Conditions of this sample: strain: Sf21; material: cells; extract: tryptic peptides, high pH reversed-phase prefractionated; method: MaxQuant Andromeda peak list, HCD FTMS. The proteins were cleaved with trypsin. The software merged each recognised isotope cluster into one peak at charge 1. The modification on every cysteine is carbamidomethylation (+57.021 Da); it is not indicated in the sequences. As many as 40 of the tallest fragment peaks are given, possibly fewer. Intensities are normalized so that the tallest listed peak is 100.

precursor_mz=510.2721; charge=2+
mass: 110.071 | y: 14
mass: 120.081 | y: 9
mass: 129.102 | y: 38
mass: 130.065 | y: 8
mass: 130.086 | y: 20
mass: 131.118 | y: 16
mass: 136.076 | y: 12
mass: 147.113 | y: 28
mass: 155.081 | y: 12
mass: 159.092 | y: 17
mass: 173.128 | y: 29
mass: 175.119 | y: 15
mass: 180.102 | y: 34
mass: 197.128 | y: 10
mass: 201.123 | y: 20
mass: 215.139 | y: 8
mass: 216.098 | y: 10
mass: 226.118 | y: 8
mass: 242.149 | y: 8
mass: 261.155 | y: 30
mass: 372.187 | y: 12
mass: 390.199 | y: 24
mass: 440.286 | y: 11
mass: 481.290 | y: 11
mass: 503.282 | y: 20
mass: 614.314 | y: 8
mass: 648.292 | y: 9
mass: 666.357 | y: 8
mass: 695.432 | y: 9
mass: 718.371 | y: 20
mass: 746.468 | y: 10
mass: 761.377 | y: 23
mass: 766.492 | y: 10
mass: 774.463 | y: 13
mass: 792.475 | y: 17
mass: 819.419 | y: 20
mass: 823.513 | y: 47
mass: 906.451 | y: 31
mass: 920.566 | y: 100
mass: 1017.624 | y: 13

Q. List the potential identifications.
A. ISTSQLEGGK
Posterior probability: 0.99
Runners-up: none in contention

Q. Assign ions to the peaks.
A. 129.102 = y1-H2O+, 130.086 = y1-NH3+, 147.113 = y1+, 173.128 = a2+, 201.123 = b2+, 261.155 = y3+, 372.187 = y4-H2O+, 390.199 = y4+, 503.282 = y5+, 614.314 = y6-NH3+, 718.371 = y7+, 819.419 = y8+, 906.451 = y9+

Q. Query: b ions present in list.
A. b2.